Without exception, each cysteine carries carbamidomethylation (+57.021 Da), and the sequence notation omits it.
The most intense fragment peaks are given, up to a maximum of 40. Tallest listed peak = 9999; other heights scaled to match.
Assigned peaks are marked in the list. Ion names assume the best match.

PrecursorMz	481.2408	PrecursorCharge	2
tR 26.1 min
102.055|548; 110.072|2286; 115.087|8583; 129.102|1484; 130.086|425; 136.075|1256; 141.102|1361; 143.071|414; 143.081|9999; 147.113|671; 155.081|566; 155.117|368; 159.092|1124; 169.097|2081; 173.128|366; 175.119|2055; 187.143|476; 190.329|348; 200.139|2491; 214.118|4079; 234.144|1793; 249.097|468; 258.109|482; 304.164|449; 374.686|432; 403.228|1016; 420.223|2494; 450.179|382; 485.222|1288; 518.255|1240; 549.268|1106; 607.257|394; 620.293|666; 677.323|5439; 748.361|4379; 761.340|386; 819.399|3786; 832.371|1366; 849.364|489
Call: unidentified
Measured neutral mass: 960.467 Da

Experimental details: Enzymatic digestion was performed using trypsin. Peptides were fragmented with HCD and the spectra were recorded on Q Exactive HF.